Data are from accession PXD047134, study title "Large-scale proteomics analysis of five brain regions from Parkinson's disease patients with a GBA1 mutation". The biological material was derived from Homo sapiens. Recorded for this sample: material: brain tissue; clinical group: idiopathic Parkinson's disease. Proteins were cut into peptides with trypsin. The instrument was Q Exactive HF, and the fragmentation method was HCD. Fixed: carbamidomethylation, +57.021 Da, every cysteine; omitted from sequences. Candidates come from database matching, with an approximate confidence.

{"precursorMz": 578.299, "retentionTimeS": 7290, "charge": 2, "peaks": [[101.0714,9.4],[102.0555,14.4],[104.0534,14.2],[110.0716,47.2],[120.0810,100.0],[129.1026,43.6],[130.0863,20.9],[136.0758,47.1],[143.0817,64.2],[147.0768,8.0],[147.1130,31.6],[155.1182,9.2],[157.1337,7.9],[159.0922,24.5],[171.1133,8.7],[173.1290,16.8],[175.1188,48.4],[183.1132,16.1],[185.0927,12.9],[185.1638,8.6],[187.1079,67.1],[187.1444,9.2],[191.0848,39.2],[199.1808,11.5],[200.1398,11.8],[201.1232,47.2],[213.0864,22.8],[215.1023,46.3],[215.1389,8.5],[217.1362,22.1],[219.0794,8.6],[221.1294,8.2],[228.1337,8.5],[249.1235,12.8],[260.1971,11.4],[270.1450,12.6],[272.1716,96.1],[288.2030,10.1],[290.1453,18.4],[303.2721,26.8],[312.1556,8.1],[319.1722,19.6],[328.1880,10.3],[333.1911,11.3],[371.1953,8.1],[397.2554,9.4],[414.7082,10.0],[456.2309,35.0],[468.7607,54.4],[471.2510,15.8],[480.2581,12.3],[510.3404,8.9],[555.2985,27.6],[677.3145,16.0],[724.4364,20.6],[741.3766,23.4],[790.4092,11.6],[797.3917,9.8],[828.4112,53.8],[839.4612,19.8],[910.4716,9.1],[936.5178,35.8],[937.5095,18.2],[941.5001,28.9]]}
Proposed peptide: DVLSWVHGSR
Reliability: 99%
Other possibilities: n/a
Modified residues: none
Elemental formula: C51H78N16O15
Calculated monoisotopic mass: 1154.5833 Da
Share of listed intensity explained: 30%
Bonds covered: 7 of 9
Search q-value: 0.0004
Organism: Homo sapiens
Neutral mass: 1154.583 Da
Termini: one end was not made by the enzyme
Peak identities: 175.12 is y1+, 319.17 is y3+, 456.23 is y4+, 555.30 is y5+, 741.38 is y6+, 371.20 is y6++, 828.41 is y7+, 414.71 is y7++, 941.50 is y8+, 471.25 is y8++, 215.10 is b2+, 328.19 is b3+, 187.11 is a2+, 110.07 is immonium H, 159.09 is immonium W